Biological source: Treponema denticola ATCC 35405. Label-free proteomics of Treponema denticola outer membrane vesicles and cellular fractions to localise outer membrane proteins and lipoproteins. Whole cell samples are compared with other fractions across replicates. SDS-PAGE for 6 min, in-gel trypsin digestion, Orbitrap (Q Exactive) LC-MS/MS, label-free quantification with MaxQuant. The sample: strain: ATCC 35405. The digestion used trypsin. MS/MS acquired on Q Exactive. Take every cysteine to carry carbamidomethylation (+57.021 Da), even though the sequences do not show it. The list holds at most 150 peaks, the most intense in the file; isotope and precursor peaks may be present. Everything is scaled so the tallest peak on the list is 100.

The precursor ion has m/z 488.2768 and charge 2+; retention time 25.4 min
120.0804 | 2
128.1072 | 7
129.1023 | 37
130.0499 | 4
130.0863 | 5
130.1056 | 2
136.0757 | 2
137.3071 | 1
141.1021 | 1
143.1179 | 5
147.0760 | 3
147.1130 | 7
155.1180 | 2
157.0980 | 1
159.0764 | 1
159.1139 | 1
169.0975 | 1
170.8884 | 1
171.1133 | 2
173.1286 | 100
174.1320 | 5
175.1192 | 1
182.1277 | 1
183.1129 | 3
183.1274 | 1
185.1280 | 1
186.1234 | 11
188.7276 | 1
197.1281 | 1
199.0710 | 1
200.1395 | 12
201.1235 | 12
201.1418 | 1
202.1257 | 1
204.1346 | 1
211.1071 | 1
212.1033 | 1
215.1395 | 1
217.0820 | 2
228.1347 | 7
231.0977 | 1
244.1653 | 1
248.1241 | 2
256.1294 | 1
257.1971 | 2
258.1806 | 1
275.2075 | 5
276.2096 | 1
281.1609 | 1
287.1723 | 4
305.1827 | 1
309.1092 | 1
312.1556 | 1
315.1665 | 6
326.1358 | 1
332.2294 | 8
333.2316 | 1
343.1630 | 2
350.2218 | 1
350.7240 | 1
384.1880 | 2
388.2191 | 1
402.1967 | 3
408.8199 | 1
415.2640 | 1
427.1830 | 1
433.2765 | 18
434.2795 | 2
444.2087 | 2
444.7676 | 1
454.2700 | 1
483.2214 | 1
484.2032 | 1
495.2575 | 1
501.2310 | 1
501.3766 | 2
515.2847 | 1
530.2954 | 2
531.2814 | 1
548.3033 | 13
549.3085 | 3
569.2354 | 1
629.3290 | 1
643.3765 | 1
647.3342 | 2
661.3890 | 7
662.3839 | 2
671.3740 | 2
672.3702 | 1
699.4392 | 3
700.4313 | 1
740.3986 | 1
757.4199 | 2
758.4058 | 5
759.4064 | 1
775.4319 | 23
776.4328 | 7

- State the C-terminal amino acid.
  K = lysine.

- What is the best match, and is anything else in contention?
  SINIDTGKK (0.99)

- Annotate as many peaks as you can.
  147.1130 [y1], 275.2075 [y2], 332.2294 [y3], 433.2765 [y4], 548.3033 [y5], 661.3890 [y6], 775.4319 [y7], 388.2191 [y7++], 201.1235 [b2], 315.1665 [b3], 129.1023 [y1-H2O], 130.0863 [y1-NH3], 257.1971 [y2-H2O], 258.1806 [y2-NH3], 415.2640 [y4-H2O], 530.2954 [y5-H2O], 531.2814 [y5-NH3], 643.3765 [y6-H2O], 757.4199 [y7-H2O], 758.4058 [y7-NH3], 183.1129 [b2-H2O], 173.1286 [a2], 287.1723 [a3], 159.0764 [int TG], 186.1234 [int GK], 199.0710 [int DT-H2O], 200.1395 [int IN-CO], 217.0820 [int DT], 228.1347 [int IN], 343.1630 [int NID], 402.1967 [int DTGK], 444.2087 [int NIDT], 130.1056 [y1-H2O M+1], 174.1320 [a2 M+1], 201.1418 [int IN-CO M+1], 202.1257 [b2 M+1], 276.2096 [y2 M+1], 333.2316 [y3 M+1], 434.2795 [y4 M+1], 549.3085 [y5 M+1], 759.4064 [y7-NH3 M+1], 776.4328 [y7 M+1]

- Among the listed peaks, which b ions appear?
  b2 and b3.

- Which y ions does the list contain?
  y1, y2, y3, y4, y5, y6 and y7.